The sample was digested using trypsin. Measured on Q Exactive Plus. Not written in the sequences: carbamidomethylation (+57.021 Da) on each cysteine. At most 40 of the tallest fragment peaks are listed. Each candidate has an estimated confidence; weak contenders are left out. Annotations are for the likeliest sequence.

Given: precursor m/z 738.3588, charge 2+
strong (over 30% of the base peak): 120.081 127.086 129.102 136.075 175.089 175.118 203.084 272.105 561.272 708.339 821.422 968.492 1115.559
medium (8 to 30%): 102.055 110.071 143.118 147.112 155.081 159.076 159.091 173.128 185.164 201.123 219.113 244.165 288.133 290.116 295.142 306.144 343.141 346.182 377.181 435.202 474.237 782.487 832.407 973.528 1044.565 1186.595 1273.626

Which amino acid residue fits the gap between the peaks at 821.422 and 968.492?
For a gap of 147.070, the match is phenylalanine (F), with residue mass 147.068.

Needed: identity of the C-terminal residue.
Arginine, R.

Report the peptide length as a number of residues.
13 residues long.

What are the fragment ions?
175.12 [y1 +R], 346.18 [y3 +GN], 474.24 [y4 +Q], 561.27 [y5 +S], 708.34 [y6 +F], 821.42 [y7 +L], 968.49 [y8 +F], 1115.56 [y9 +F], 1186.60 [y10 +A], 1273.63 [y11 +S], 203.08 [b2 +AM], 290.12 [b3 +S], 272.11 [b3-H2O], 343.14 [b4-H2O], 175.09 [a2], 159.08 [internal SA], 219.11 [internal AF], 288.13 [internal SAF-H2O], 295.14 [internal FF], 306.14 [internal SAF], 120.08 [immonium F]

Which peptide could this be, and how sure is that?
#1 AMSAFFLFSQGNR - very strong

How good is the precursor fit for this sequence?
Theoretical m/z = 738.3586, thus error = +0.2 ppm.